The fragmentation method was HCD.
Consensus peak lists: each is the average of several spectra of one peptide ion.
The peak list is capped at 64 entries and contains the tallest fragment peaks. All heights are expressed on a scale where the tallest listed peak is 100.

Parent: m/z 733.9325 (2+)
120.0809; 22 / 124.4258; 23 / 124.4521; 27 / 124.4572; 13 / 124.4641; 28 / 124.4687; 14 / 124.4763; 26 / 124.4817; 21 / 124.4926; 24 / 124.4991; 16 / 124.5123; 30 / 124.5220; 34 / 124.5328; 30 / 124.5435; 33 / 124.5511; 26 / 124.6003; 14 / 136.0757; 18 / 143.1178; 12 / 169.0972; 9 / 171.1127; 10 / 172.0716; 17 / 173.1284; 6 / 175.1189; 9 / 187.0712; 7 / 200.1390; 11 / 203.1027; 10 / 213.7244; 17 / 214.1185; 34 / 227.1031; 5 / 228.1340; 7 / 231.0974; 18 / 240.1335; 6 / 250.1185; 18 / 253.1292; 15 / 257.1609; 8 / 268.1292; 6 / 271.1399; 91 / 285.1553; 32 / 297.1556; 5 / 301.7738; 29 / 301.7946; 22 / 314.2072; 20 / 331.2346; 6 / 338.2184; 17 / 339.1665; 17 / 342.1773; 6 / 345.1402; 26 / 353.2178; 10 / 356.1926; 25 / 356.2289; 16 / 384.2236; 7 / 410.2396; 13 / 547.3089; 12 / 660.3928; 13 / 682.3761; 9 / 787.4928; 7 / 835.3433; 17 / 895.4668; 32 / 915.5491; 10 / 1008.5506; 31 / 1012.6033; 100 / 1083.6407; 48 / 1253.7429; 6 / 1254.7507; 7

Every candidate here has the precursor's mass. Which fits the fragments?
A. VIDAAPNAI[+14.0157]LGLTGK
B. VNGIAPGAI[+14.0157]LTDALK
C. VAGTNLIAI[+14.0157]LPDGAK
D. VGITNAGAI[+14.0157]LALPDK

Candidate B: VNGIAPGAI[+14.0157]LTDALK.

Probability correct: 99%
Explained peaks: 1012.60 is y10; 271.14 is b3; 1083.64 is y11; 214.12 is b2; 285.16 is internal-NGI; 356.19 is internal-NGIA; 314.21 is y3-NH3; 356.23 is a4; 253.13 is b3-H2O; 660.39 is y6; 547.31 is y5; 915.55 is y9; 353.22 is internal-PGAI[+14.0157]; 787.49 is y7; 384.22 is b4; 1254.75 is y13 iso1; 331.23 is y3; 1253.74 is y13; 297.16 is internal-APGA